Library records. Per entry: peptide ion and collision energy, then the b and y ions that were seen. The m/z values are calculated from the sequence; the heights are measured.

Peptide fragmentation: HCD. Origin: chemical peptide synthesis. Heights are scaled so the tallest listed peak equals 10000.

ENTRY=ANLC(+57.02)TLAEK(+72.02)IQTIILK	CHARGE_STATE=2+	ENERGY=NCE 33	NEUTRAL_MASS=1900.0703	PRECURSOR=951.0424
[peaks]
	147.113[3892] y1+
	186.087[10000] b2+
	260.197[2942] y2+
	299.171[5630] b3+
	373.281[3149] y3+
	486.365[1658] y4+
	587.413[2017] y5+
	715.471[3164] y6+
	828.555[2415] y7+
	1028.671[3613] y8+
	1157.714[5239] y9+
	1228.751[8384] y10+
	1341.835[2896] y11+
	1442.883[2490] y12+

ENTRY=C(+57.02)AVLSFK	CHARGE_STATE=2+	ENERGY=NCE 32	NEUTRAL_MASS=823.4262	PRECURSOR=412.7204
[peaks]
	147.113[10000] y1+
	232.075[3806] b2+
	247.652[103] y4++
	294.181[1455] y2+
	297.186[633] y5++
	331.143[1512] b3+
	332.705[75] y6++
	381.213[4414] y3+
	444.228[160] b4+
	494.297[4407] y4+
	531.260[43] b5+
	593.366[6118] y5+
	664.403[2325] y6+

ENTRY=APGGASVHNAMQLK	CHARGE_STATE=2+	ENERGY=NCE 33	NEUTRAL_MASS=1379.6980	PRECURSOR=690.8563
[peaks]
	147.113[6895] y1+
	169.097[1576] b2+
	226.119[749] b3+
	260.197[3806] y2+
	283.140[4175] b4+
	354.177[1603] b5+
	396.193[863] b9++
	431.712[1492] b10++
	497.232[891] b11++
	561.261[1813] b12++
	578.301[1271] y11++
	590.333[1987] y5+
	606.811[1608] y12++
	655.338[10000] y13++
	704.376[2859] y6+
	791.379[1917] b9+
	841.435[7280] y7+
	862.417[1270] b10+
	940.503[2502] y8+
	993.457[1173] b11+
	1027.535[2561] y9+
	1098.572[1414] y10+
	1121.516[1365] b12+
	1155.594[1505] y11+
	1212.615[5449] y12+

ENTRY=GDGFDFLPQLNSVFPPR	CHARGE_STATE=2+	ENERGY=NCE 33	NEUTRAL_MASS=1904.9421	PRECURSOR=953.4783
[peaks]
	173.056[138] b2+
	175.119[1315] y1+
	230.077[238] b3+
	272.172[422] y2+
	369.224[1558] y3+
	377.146[138] b4+
	492.173[346] b5+
	516.293[412] y4+
	577.819[222] y10++
	615.361[115] y5+
	639.241[325] b6+
	702.393[267] y6+
	752.325[89] b7+
	816.436[518] y7+
	929.520[509] y8+
	1057.579[309] y9+
	1154.632[10000] y10+
	1267.716[1080] y11+
	1414.784[408] y12+
	1529.811[401] y13+